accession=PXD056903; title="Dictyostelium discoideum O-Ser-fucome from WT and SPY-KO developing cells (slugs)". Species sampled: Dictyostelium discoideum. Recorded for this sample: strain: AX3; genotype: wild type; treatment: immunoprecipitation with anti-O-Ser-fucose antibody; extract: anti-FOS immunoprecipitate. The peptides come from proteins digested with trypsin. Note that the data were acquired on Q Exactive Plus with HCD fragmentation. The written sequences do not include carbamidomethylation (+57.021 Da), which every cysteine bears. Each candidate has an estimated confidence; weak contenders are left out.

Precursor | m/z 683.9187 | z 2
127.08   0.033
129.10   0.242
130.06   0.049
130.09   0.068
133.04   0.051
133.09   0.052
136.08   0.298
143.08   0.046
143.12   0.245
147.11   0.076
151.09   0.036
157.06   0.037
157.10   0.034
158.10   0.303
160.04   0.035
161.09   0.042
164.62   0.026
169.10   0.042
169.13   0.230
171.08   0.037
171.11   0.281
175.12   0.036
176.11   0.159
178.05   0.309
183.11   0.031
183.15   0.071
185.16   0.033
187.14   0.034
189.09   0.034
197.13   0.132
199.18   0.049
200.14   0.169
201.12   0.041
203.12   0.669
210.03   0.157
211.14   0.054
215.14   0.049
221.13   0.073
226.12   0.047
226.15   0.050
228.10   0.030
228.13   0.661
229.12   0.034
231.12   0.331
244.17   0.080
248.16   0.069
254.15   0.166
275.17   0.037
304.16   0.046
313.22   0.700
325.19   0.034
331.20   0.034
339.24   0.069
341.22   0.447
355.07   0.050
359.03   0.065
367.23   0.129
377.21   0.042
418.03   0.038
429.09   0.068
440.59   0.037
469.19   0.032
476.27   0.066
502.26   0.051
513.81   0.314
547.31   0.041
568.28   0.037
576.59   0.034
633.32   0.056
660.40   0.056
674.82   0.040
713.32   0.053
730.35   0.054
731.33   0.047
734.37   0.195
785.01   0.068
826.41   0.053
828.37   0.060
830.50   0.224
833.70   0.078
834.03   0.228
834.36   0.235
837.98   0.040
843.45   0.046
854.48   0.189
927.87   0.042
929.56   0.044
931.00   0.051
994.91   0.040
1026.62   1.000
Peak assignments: 147.11 y1 +K, 248.16 y2 +T, 377.21 y3 +E, 476.27 y4 +V, 547.31 y5 +A, 660.40 y6 +I, 830.50 y8 +GI, 929.56 y9 +V, 1026.62 y10 +P, 513.81 y10^2+, 171.11 b2 +LG, 228.13 b3 +G, 341.22 b4 +I, 129.10 y1-18, 130.09 y1-17, 143.12 a2, 200.14 a3, 313.22 a4, 254.15 int PVG, 325.19 int GGIP, 367.23 int GIPV
Candidate: LGGIPVGIIAVETK (almost certain)
Mass error: -0.2 ppm
Matched intensity: 46%
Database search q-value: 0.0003
Protein: Acetyl-CoA carboxylase (accA, Q54J08)
Residues: 1918-1931
Protein's organism: Dictyostelium discoideum